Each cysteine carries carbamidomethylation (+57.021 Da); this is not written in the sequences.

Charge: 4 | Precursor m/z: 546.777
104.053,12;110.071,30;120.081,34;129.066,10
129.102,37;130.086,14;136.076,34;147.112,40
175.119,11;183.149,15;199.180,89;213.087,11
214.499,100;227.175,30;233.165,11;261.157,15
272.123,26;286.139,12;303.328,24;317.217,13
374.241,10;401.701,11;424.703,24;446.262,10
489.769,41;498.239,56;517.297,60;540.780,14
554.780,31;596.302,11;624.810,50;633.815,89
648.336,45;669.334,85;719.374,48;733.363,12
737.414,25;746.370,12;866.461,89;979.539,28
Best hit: EAPREQHFITGAQAMAEAVK - very strong
Monoisotopic mass: 2183.0793 Da; Cleavages seen: 11 of 19; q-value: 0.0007; Neutral mass: 2183.079 Da; Order taken from the database: E1-H7, T10-G11, A18-V19
Fragment annotation: imm. M at 104.053; imm. H at 110.071; imm. F at 120.081; int GA at 129.066; y1-H2O at 129.102; y1-NH3 at 130.086; y1 at 147.112; int FI-CO at 233.165; int FI at 261.157; int AEA at 272.123; y3 at 317.217; b7(2+) at 424.703; y4 at 446.262; b8(2+) at 498.239; y5 at 517.297; b9(2+) at 554.780; b10-H2O(2+) at 596.302; b11-H2O(2+) at 624.810; b11(2+) at 633.815; y6 at 648.336; b12(2+) at 669.334; y7 at 719.374; b13(2+) at 733.363

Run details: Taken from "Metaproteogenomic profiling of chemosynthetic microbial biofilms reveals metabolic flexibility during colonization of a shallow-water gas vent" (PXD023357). For digestion, trypsin was used.